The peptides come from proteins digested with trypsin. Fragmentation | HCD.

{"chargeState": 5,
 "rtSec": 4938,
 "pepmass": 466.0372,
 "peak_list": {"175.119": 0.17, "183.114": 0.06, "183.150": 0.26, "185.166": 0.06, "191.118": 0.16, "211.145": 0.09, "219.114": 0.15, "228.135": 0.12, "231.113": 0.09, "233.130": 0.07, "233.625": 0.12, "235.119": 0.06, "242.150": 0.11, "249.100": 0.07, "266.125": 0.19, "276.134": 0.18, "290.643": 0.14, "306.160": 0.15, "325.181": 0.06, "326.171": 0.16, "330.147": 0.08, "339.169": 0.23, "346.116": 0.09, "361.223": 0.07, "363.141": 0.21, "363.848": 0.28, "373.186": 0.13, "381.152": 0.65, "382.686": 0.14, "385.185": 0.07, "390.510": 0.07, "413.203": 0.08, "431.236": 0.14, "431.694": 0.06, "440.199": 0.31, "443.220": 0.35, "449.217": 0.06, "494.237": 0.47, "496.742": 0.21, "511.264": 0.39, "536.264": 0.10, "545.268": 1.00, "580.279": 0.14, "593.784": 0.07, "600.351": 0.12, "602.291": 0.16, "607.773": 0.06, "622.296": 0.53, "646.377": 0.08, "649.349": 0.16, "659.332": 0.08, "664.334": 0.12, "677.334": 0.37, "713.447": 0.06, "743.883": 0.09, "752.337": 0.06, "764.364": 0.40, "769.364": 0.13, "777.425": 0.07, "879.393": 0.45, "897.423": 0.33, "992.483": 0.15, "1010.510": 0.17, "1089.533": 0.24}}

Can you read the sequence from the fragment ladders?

With a charge of 5+, the precursor at m/z 466.0372 amounts to 2325.150 Da as a neutral molecule.

y series | from C-terminus | start H2O + H+ (19.018):
y1 175.119: +156.101 = R
y2 306.160: +131.041 = M
y3 443.220: +137.060 = H
y4 580.279: +137.059 = H
y5 677.334: +97.055 = P
y6 764.364: +87.030 = S
y7 879.393: +115.029 = D
y8 992.483: +113.090 = L/I
y9 1089.533: +97.050 = P
Subtracting the last y ion from MH+: 1236.62 = unidentified residues

b-ion ladder, read starting at the N-terminus, from a single proton (1.007):
b2 266.125: +265.118 = a mass that would fit H + Q
b3 381.152: +115.027 = D
b4 494.237: +113.085 = L/I
b5 622.296: +128.059 = Q
b6 769.364: +147.068 = F
b 897.423: +128.059 = a mass that would fit Q, or A + G
b 1010.510: +113.087 = L/I

The complement of y 1089.533 lies 227.12 from b 1010.510: a mass that would fit A + R, or L/I + N, or Q + V

Together the steps give {265.118}DLQF{128.059}L{227.12}PLDSPHHMR, with each open stretch written as its mass. Read L as L or I.

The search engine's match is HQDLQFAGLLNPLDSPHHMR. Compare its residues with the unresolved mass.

265.118: HQ, 265.117 by calculation
128.059: AG, 128.059 by calculation
227.12: LN, 227.127 by calculation
Total: 2325.144 Da calculated, 2325.150 Da from the precursor.

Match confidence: confident, 99%
Fragment assignments:
  545.268 y9++
  381.152 b3+
  622.296 b5+
  494.237 b4+
  879.393 y7+
  764.364 y6+
  677.334 y5+
  443.220 y3+
  897.423 b8+
  440.199 y7++
  363.848 y9+++
  183.150 PL-CO internal
  1089.533 y9+
  339.169 y5++
  496.742 y8++
  363.141 b3-H2O+
  266.125 b2+
  276.134 QF internal
  1010.510 b9+
  175.119 y1+
  326.171 PLD internal
  602.291 y10++
  191.118 FA-CO internal
  992.483 y8+
  306.160 y2+
  219.114 FA internal
  290.643 y4++
  580.279 y4+
  382.686 y6++
  769.364 b6+
  228.135 LN internal
  242.150 LQ internal
  536.264 y9-H2O++
  211.145 PL internal
  743.883 y13++
  659.332 b12-NH3++
  413.203 PLDS internal
  249.100 b2-NH3+
  385.185 b6++
  449.217 b8++
  752.337 b6-NH3+
  235.119 PH internal